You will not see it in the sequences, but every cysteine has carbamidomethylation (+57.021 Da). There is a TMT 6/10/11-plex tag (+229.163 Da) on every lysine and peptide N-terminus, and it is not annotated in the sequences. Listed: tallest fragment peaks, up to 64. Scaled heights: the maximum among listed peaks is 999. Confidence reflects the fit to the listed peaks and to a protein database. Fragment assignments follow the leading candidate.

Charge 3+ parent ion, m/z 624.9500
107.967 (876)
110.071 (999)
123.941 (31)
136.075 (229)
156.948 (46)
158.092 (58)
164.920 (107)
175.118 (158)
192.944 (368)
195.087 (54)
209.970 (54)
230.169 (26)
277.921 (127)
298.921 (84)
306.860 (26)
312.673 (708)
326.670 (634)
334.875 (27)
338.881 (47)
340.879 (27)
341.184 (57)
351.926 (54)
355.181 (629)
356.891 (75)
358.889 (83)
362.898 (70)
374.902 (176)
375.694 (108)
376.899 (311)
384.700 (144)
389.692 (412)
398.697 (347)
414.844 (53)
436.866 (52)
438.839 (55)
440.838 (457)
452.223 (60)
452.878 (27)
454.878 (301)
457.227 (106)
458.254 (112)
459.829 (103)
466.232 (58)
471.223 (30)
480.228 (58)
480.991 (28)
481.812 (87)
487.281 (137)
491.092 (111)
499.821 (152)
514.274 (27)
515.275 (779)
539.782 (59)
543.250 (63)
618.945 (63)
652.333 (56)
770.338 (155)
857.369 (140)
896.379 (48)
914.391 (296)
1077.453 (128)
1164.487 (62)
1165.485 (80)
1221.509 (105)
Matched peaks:
| m/z | ion |
|---|---|
| 175.12 | y1 |
| 452.22 | y4 |
| 770.34 | y8 |
| 857.37 | y9 |
| 914.39 | y10 |
| 1077.45 | y11 |
| 1164.49 | y12 |
| 1221.51 | y13 |
| 458.25 | b4 |
| 515.28 | b5 |
| 652.33 | b6 |
| 326.67 | b6(2+) |
| 355.18 | b7(2+) |
| 398.70 | b8(2+) |
| 480.23 | b9(2+) |
| 158.09 | y1-NH3 |
| 896.38 | y10-H2O |
| 389.69 | b8-H2O(2+) |
| 471.22 | b9-H2O(2+) |
| 543.25 | b11-H2O(2+) |
| 487.28 | a5 |
| 618.95 | p-H2O(3+) |
| 195.09 | internal-GH |
| 110.07 | immonium H |
| 136.08 | immonium Y |
| 230.17 | cleaved tag |
| 1165.49 | y12 iso1 |
Best hit: GGGGGHGSYGSGSSSGGYR (confidence 99%)
PTMs: only the fixed ones | Elemental formula: C73[13C]4H114N25[15N]O29 | Monoisotopic mass: 1871.8350 Da | Precursor error: -3.6 ppm | Explained intensity: 53% | Cleavages seen: 10 of 18 | Species: Homo sapiens | Specificity: one end was not made by the enzyme | Order taken from the database: G1-G4, G12-S15, G16-Y18

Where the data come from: The sample material stems from Mus musculus. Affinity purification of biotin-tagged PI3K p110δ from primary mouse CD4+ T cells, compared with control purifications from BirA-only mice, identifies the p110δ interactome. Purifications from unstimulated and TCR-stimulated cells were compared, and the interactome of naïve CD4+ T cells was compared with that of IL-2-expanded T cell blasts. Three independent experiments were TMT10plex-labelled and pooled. Conditions of this sample: material: CD4+ T cell blasts; extract: streptavidin affinity purification; mixed: p110δ-AviTag vs control pull-down, unstimulated vs TCR-stimulated. Proteins were digested with trypsin. Instrument: Q Exactive Plus, HCD.